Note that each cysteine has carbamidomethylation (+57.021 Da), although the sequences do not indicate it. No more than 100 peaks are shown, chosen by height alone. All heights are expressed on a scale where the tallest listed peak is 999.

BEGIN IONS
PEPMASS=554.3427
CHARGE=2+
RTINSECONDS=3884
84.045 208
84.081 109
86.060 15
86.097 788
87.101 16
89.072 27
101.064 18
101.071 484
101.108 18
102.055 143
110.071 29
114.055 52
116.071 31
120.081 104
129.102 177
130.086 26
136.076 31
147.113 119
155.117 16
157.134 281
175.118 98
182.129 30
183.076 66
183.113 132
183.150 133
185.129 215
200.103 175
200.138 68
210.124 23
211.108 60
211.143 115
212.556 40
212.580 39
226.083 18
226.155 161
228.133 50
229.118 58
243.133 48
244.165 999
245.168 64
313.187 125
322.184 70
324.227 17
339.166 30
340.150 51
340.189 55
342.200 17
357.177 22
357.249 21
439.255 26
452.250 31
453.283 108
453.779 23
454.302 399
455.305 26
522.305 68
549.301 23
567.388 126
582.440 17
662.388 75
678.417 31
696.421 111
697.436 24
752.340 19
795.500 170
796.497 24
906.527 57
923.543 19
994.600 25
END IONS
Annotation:
| m/z | ion |
|---|---|
| 147.113 | y_1 +K |
| 244.165 | y_2 +P |
| 357.249 | y_3 +L |
| 454.302 | y_4 +P |
| 567.388 | y_5 +L |
| 795.500 | y_7 +VE |
| 994.600 | y_9 +AQ |
| 185.129 | b_2 +LA |
| 313.187 | b_3 +Q |
| 129.102 | y_1-H2O |
| 130.086 | y_1-NH3 |
| 226.155 | y_2-H2O |
| 678.417 | y_6-H2O |
| 906.527 | y_8-NH3 |
| 157.134 | a_2 |
| 183.150 | internal-LP-CO |
| 200.103 | internal-AQ |
| 200.138 | internal-QV-CO |
| 211.108 | internal-VE-H2O |
| 211.143 | internal-LP |
| 228.133 | internal-QV |
| 229.118 | internal-VE |
| 243.133 | internal-EL |
| 324.227 | internal-LPL |
| 339.166 | internal-QVE-H2O |
| 340.189 | internal-ELP |
| 342.200 | internal-VEL |
| 357.177 | internal-QVE |
| 439.255 | internal-VELP |
| 84.045 | immonium E-H2O |
| 84.081 | immonium K-NH3 |
| 86.097 | immonium L/I |
| 101.071 | immonium Q |
| 101.108 | immonium K |
| 102.055 | immonium E |
| 87.101 | immonium L/I 13C |
| 245.168 | y_2 13C |
| 455.305 | y_4 13C |
| 796.497 | y_7 13C |
Best candidate: LAQVELPLPK
Conf.: 0.99
Formula: C52H90N12O14; Theoretical neutral mass: 1106.6699 Da; Explained intensity: 80%; Precursor neutral mass: 1106.671 Da; Order not shown by the fragments: V4-E5

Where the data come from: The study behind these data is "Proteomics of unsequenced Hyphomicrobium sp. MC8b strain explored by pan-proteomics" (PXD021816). Origin (species): Hyphomicrobium sp. MC8b. Protease: trypsin. Acquired on Q Exactive HF.